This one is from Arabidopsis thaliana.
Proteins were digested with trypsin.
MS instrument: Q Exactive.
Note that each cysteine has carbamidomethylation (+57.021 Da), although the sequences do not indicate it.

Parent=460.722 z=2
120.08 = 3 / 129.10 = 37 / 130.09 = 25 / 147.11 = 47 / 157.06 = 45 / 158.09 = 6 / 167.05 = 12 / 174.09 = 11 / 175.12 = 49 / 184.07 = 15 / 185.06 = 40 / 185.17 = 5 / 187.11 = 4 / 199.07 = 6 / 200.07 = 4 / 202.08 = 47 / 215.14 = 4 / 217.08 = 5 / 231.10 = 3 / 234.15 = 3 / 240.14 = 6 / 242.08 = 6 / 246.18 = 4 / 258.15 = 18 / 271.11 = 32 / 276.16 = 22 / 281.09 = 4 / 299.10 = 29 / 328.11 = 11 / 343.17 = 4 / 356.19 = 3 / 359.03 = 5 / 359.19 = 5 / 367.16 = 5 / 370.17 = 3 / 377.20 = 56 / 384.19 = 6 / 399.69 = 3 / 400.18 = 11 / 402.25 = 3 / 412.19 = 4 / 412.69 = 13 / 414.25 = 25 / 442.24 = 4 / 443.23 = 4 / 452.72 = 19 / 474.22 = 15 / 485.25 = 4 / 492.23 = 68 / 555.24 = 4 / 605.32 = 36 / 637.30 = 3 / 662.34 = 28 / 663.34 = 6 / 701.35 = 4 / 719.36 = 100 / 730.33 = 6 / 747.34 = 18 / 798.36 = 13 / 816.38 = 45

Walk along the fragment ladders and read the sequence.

Precursor at m/z 460.722 and 2+, hence neutral mass 919.429 Da.

Take water plus a proton (19.018) as the start and read the y series from the C-terminus:
y1 147.11: +128.09 = K
y2 276.16: +129.05 = E
y3 377.20: +101.04 = T
y4 492.23: +115.03 = D
y5 605.32: +113.09 = L/I
y6 662.34: +57.02 = G
y7 719.36: +57.02 = G
Intact peptide (MH+) less the final y ion: 201.08 = a gap that fits N + S (order open)

What the steps support is [201.08]GGLDTEK; they leave the rest open. L stands for leucine or isoleucine, which have the same mass.

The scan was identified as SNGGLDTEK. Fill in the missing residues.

The gap of 201.08 is SN, calculated 201.075.
Its calculated mass is 919.425 Da, and the precursor gives 919.429.

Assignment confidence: very strong
Annotation:
ion	m/z
y1	147.11
y2	276.16
y3	377.20
y4	492.23
y5	605.32
y6	662.34
y7	719.36
b2	202.08
y1-H2O	129.10
y1-NH3	130.09
y2-H2O	258.15
y3-H2O	359.19
y4-H2O	474.22
y7-H2O	701.35
y8-NH3	816.38
b2-H2O	184.07
b2-NH3	185.06
b3-NH3	242.08
b4-NH3	299.10
b5-NH3	412.19
a2	174.09
internal DT-H2O	199.07
internal DT	217.08
internal TE	231.10